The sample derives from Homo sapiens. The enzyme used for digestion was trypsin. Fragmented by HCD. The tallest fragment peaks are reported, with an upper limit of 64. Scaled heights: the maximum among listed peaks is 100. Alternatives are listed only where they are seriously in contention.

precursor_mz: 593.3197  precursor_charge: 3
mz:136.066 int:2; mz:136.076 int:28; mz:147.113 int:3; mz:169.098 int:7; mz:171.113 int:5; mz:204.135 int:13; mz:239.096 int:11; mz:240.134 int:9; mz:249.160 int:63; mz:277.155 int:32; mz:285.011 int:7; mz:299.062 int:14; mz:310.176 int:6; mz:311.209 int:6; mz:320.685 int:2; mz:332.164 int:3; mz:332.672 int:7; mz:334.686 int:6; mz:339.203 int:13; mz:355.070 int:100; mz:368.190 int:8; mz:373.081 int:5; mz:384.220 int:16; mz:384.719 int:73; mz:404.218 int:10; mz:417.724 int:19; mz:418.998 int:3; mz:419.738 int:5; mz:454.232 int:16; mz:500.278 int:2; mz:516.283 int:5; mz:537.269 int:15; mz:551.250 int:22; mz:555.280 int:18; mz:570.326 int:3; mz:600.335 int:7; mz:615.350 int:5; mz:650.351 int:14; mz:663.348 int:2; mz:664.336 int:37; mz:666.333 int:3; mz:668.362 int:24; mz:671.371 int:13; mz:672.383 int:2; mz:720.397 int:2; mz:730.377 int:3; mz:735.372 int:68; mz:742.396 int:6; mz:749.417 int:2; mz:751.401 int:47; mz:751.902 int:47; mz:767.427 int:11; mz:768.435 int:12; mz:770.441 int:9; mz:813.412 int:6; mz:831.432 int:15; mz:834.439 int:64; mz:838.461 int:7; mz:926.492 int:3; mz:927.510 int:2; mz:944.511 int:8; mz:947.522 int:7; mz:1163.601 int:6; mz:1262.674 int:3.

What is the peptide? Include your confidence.
LYPAAVDTIVAIM(ox)AEGK
Conf.: almost certain, 99%
Alternatives: none in contention

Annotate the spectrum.
* 735.372 = y7
* 834.439 = y8
* 249.160 = a2
* 751.902 = y15²⁺ isotope
* 751.401 = y15²⁺
* 664.336 = y6
* 277.155 = b2
* 136.076 = imm(Y)
* 551.250 = y5
* 417.724 = y8²⁺
* 555.280 = int PAAVDT
* 454.232 = int PAAVD
* 831.432 = b8
* 671.371 = y7-CH4SO
* 339.203 = int PAAV
* 204.135 = y2
* 404.218 = y4
* 240.134 = int PAA
* 770.441 = y8-CH4SO
* 368.190 = y7²⁺
* 944.511 = b9
* 947.522 = y9
* 332.672 = y6²⁺
* 169.098 = int PA
* 600.335 = y6-CH4SO
* 813.412 = b8-H2O
* 742.396 = y15-H2O²⁺
* 1163.601 = y11
* 516.283 = b5
* 615.350 = b6
* 171.113 = int AV
* 147.113 = y1
* 332.164 = int AIM(ox)
* 1262.674 = y12
* 926.492 = b9-H2O
* 730.377 = b7

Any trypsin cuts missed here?
It has none.

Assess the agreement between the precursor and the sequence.
That is an error of +2.3 ppm, since the calculated m/z is 593.3183.